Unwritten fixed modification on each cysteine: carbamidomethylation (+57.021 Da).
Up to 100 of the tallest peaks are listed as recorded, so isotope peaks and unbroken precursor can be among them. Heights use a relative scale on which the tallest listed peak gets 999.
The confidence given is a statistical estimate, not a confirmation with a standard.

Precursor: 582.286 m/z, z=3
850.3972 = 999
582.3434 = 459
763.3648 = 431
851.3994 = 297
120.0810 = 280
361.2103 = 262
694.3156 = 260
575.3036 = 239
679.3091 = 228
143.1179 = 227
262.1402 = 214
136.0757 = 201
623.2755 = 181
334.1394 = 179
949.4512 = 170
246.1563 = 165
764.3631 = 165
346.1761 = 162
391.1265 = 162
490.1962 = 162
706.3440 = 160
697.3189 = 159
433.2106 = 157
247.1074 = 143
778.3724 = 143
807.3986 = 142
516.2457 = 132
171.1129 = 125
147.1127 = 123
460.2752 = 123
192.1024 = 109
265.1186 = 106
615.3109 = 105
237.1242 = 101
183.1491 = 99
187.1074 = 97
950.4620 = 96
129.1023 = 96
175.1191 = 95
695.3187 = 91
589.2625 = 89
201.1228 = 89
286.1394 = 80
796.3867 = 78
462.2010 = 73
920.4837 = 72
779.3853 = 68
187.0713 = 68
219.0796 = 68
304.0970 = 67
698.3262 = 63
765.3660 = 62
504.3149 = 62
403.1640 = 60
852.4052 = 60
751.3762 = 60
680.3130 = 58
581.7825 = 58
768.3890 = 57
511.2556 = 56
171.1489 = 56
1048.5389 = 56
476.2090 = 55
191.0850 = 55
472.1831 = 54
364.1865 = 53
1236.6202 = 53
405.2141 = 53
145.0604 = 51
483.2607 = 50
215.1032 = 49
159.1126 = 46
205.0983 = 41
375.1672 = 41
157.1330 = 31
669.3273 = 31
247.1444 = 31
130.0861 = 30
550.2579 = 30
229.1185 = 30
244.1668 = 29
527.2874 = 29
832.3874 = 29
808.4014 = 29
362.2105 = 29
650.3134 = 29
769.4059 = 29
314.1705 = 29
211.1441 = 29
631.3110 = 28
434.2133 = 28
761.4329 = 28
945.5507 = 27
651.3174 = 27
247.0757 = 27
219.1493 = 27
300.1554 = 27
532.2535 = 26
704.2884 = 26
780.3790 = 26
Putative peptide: YTVFGEVVSGMDVVDK (99%)
Modifications: none | Formula: C78H121N17O26S | Monoisotopic mass: 1743.8389 Da | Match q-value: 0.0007 | Observed mass: 1743.836 Da
Peaks accounted for: 120.08 imm. F, 129.10 y1-H2O, 130.09 y1-NH3, 136.08 imm. Y, 145.06 SG internal, 147.11 y1, 159.11 VS-CO internal, 187.07 GE internal, 187.11 VS internal, 201.12 TV internal, 205.10 FG internal, 215.10 DV internal, 219.08 MD-CO internal, 219.15 VF-CO internal, 229.12 EV internal, 237.12 a2, 247.08 MD internal, 247.11 b2-H2O, 247.14 VF internal, 262.14 y2, 265.12 b2, 286.14 GEV internal, 304.10 GMD internal, 314.17 DVV internal, 334.14 FGE internal, 346.18 b3-H2O, 361.21 y3, 362.21 y3 isotope, 364.19 b3, 375.17 VSGM internal, 391.13 SGMD internal, 403.16 GMDV internal, 405.21 TVFG internal, 433.21 VFGE internal, 434.21 VFGE internal isotope, 460.28 y4, 483.26 a4, 511.26 b4, 575.30 y5, 669.33 a6, 679.31 b6-H2O, 680.31 b6-H2O isotope, 697.32 b6, 698.33 b6 isotope, 706.34 y6, 763.36 y7, 764.36 y7 isotope, 765.37 y7 2nd isotope, 768.39 a7, 778.37 b7-H2O, 796.39 b7, 832.39 y8-H2O, 850.40 y8, 851.40 y8 isotope, 852.41 y8 2nd isotope, 1048.54 y10

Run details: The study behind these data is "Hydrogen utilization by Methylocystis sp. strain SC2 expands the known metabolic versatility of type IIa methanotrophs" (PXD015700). Taxon: Methylocystis hydrogenophila. Sample conditions: strain: SC2; material: cells. Enzymatic digestion was performed using trypsin. Instrument = Q Exactive.